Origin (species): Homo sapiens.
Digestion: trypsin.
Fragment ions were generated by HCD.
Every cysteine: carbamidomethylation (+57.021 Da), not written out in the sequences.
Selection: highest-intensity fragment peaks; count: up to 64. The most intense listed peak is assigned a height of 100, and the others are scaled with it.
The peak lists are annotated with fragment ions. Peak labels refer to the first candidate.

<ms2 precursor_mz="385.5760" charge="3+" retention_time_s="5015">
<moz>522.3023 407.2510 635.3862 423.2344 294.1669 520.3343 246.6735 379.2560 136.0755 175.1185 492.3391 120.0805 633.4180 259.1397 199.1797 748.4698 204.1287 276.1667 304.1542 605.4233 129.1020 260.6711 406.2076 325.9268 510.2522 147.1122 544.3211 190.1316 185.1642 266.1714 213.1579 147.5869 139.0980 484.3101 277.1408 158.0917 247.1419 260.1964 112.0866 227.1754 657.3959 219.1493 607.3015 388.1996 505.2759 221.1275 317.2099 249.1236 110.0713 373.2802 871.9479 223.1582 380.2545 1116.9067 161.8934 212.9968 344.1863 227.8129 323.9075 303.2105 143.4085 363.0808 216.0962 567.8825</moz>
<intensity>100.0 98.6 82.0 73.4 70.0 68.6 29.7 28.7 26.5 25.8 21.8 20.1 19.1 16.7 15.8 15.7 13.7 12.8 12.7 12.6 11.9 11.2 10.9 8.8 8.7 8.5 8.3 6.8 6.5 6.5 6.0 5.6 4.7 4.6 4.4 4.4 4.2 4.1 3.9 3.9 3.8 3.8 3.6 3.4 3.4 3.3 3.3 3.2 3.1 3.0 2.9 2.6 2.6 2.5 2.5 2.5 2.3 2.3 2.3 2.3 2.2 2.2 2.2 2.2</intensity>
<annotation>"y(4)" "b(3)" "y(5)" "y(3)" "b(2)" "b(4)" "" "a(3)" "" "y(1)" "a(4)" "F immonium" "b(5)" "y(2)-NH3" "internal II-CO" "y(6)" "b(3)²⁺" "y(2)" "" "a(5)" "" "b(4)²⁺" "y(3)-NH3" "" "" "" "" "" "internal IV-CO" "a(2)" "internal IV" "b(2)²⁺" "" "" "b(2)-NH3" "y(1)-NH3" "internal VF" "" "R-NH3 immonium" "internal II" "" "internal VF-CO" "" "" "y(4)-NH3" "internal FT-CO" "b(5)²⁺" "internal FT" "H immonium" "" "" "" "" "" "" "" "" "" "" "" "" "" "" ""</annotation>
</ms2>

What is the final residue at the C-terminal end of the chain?
Arginine, symbol R.

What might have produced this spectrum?
RHIIIVFTR [0.99]